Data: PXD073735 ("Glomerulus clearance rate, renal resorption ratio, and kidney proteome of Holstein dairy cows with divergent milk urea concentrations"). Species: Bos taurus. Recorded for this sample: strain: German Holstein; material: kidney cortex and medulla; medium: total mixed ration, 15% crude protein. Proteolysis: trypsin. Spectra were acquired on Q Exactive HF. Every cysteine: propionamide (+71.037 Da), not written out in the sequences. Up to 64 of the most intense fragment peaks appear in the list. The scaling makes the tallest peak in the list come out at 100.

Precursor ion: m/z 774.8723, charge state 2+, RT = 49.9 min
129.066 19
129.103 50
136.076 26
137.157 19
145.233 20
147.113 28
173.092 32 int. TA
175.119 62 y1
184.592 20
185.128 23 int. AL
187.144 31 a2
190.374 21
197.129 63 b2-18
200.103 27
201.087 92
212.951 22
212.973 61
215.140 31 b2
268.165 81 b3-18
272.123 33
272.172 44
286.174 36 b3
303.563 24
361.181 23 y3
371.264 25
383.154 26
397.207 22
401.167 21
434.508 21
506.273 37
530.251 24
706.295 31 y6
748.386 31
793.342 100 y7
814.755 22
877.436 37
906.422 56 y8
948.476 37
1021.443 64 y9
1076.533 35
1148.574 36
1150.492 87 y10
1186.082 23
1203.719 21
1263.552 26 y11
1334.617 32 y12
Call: ITALEDISTEDADR (0.99)
Modified residues: none
Elemental formula: C63H105N17O28
Theoretical neutral mass: 1547.7315 Da
Mass error: -0.9 ppm
Explained intensity: 46%
Bonds covered: 9 of 13
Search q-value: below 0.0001
Observed mass: 1547.730 Da
Order not fixed by the main ion series: I1-T2, T9-D11, A12-D13